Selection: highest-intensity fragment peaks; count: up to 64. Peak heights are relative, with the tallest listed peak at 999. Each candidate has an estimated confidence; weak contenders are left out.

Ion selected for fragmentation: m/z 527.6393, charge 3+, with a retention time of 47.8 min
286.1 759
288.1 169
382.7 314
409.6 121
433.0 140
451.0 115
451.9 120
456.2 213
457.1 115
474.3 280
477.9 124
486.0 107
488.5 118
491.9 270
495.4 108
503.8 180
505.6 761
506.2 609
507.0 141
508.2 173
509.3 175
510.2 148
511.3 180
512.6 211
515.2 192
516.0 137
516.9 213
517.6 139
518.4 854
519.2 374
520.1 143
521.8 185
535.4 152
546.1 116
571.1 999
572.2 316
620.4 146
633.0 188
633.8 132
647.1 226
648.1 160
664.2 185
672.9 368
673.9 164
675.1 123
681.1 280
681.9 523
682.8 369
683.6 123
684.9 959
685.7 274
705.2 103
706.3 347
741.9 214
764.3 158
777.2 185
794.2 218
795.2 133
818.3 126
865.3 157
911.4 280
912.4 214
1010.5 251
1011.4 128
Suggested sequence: IVEVAVGDKVPADIR 0.50 / IVEVAVGDKVPADLR 0.50
Fragment matches under the best match: [(288.1, "y2"), (474.3, "y4"), (571.1, "y5"), (286.1, "y5^2+"), (486.0, "y9^2+"), (535.4, "y10^2+"), (620.4, "y12^2+"), (684.9, "y13^2+"), (911.4, "b9"), (1010.5, "b10"), (505.6, "b10^2+"), (456.2, "b9^2+ or y4-18"), (521.8, "parent-18^3+"), (572.2, "y5 isotope"), (1011.4, "b10 isotope")]

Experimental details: The digesting enzyme was trypsin. Fragmentation by CID. Low-resolution MS/MS; allow 0.5 m/z on fragment masses.